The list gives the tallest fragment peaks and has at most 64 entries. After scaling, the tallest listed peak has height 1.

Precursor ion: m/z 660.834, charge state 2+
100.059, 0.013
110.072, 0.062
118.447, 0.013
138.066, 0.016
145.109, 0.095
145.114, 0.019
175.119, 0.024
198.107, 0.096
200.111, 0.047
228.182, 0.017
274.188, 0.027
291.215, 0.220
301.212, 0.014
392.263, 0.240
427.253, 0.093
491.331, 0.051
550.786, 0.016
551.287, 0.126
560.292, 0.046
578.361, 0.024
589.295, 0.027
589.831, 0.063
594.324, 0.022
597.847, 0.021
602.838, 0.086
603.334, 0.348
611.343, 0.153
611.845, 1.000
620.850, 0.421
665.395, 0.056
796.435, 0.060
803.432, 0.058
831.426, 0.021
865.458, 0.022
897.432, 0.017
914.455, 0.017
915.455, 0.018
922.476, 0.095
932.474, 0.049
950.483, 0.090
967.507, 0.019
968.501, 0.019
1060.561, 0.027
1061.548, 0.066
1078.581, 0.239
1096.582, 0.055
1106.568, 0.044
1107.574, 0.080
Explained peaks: 291.215 y1 +K(itraq4) | 392.263 y2 +T | 491.331 y3 +V | 578.361 y4 +S | 665.395 y5 +S | 796.435 y6 +M | 301.212 b1 +(itraq4)-R | 274.188 y1-NH3 | 865.458 y7-H3PO4 | 922.476 y8-H3PO4 | 427.253 b3-H3PO4 | 831.426 b7-H3PO4 | 932.474 b8-H3PO4 | 611.845 precursor-H3PO4++ | 145.109 whole tag
Match: (itraq4)-RGS(ph)MSSVTK(itraq4)
Confidence in the match: 99%
Theoretical neutral mass: 1319.6512 Da
Share of listed intensity explained: 46%
Source protein: Semaphorin-6A (Sema6a, O35464)
Organism: Mus musculus
Observed mass: 1319.653 Da
Residues the ladder does not order: G2-S3

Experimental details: Sample organism: Mus musculus. Sample details: material: primary astrocytes; extract: singly phosphorylated peptides; fraction: 2. The protease used was trypsin. The data come from Q Exactive.